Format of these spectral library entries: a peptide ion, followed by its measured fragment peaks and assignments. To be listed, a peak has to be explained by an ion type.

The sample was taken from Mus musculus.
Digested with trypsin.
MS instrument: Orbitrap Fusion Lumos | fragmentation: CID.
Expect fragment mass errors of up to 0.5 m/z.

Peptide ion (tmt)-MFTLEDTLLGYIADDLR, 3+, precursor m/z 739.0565
peak 288.2 12 (y2)
peak 500.3 5 (y4-H2O)
peak 518.3 53 (y9^2 or y4)
peak 571.1 6 (y5-H2O)
peak 582.0 100 (b8-H2O^2)
peak 589.2 34 (y5)
peak 591.0 90 (b8^2)
peak 638.5 9 (b9-H2O^2)
peak 647.6 82 (b9^2)
peak 673.8 8 (y12-H2O^2)
peak 676.1 95 (b10^2)
peak 702.3 22 (y6)
peak 703.3 13 (y6 13C)
peak 757.7 68 (b11^2)
peak 814.3 94 (b12^2)
peak 849.8 96 (b13^2)
peak 865.4 21 (y7)
peak 866.3 11 (y7 13C)
peak 904.4 4 (y8-H2O)
peak 922.3 48 (y8)
peak 1021.5 17 (b16^2)
peak 1035.4 8 (y9)
peak 1067.4 7 (b7)
peak 1068.4 4 (b7 13C)
peak 1180.5 8 (b8)
peak 1293.6 5 (b9)
Est. probability: 99%

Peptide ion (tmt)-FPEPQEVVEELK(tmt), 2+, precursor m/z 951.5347
peak 349.4 8 (a1)
peak 376.2 11 (y1)
peak 377.3 37 (b1)
peak 489.2 22 (y2)
peak 575.2 13 (a3)
peak 602.1 9 (y8^2)
peak 603.3 33 (b3)
peak 618.5 11 (y3)
peak 747.5 31 (y4)
peak 942.6 21 (precursor-H2O^2)
peak 1138.7 16 (b8-NH3)
peak 1284.5 12 (b9)
peak 1299.6 64 (y9)
peak 1300.6 14 (y9 13C)
peak 1413.9 11 (b10)
peak 1525.9 100 (y11)
Est. probability: 99%

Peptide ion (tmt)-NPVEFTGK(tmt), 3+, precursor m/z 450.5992
peak 267.8 5 (y3^2)
peak 335.2 4 (b4^2)
peak 341.3 7 (y4^2)
peak 344.3 2 (b1)
peak 376.3 6 (y1)
peak 405.9 3 (y5^2)
peak 408.9 9 (b5^2)
peak 433.2 46 (y2)
peak 434.4 5 (y2 13C)
peak 444.6 100 (precursor-H2O^3)
peak 459.4 32 (b6^2)
peak 478.8 8 (b7-H2O^2)
peak 487.7 3 (b7^2)
peak 534.4 7 (y3)
peak 540.3 7 (b3)
peak 541.3 1 (b3 13C)
peak 669.2 21 (b4)
peak 670.4 2 (b4 13C)
peak 681.4 2 (y4)
peak 810.4 2 (y5)
peak 816.4 6 (b5)
Est. probability: 99%